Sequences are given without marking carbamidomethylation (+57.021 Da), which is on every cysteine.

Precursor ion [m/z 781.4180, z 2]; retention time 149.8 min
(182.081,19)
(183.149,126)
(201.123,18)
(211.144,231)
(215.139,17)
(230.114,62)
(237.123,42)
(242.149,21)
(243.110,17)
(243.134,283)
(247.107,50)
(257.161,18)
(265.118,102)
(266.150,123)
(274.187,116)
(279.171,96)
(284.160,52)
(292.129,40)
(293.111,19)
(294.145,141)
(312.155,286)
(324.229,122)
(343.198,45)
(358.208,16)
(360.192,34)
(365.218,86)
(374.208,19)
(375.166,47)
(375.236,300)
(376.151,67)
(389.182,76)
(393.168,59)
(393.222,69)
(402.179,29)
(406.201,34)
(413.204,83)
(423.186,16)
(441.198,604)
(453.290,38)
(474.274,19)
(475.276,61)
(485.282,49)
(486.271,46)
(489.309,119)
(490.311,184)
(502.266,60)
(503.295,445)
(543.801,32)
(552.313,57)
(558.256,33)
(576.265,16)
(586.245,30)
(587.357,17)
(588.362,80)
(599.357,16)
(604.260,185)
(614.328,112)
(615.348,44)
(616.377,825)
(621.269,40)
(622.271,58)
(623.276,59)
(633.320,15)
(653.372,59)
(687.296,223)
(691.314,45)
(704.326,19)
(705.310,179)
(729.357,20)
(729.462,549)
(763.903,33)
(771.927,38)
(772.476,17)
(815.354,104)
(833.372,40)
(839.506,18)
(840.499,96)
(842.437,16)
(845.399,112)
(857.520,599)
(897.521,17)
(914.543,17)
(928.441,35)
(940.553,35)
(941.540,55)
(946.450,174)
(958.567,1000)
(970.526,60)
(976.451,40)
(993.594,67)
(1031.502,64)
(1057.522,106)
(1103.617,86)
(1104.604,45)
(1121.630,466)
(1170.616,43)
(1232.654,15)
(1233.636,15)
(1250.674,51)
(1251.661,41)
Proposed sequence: [Gln->pyro-Glu]-QSLEYTQILQTVR (almost certain, 99%)
Modified residues: cyclisation to pyroglutamate on the N-terminus; Elemental formula: C69H112N18O23; Precursor mass error: +4.3 ppm; Backbone bonds with an ion: 9 of 12; Observed mass: 1560.821 Da; Order not shown by the fragments: Q1-L3, V12-R13
Marked peaks: 201.123 (int SL); 215.139 (int LE-CO); 230.114 (int TQ); 237.123 (int YT-CO); 242.149 (int QI); 243.134 (int LE); 247.107 (int YT-H2O); 257.161 (y2-NH3); 265.118 (int YT); 274.187 (y2); 284.160 (a3); 293.111 (int EY); 294.145 (b3-H2O); 312.155 (b3); 343.198 (int TQI); 358.208 (y3-NH3); 375.236 (y3); 413.204 (a4); 423.186 (b4-H2O); 441.198 (b4); 485.282 (y4-H2O); 486.271 (y4-NH3); 503.295 (y4); 552.313 (y9-H2O++); 576.265 (a5); 586.245 (b5-H2O); 599.357 (y5-NH3); 604.260 (b5); 616.377 (y5); 687.296 (b6-H2O); 705.310 (b6); 729.462 (y6); 815.354 (b7-H2O); 833.372 (b7); 839.506 (y7-H2O); 840.499 (y7-NH3); 857.520 (y7); 928.441 (b8-H2O); 940.553 (y8-H2O); 941.540 (y8-NH3); 946.450 (b8); 958.567 (y8); 1103.617 (y9-H2O); 1104.604 (y9-NH3); 1121.630 (y9); 1232.654 (y10-H2O); 1233.636 (y10-NH3); 1250.674 (y10)

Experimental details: Species: Homo sapiens. Experimental condition: run type: fraction series; material: cell lysate tryptic digest; method: 2D SCX-RP UHPLC-MS/MS, long gradients; fraction: SCX flow-through. Note that fragmentation was by HCD.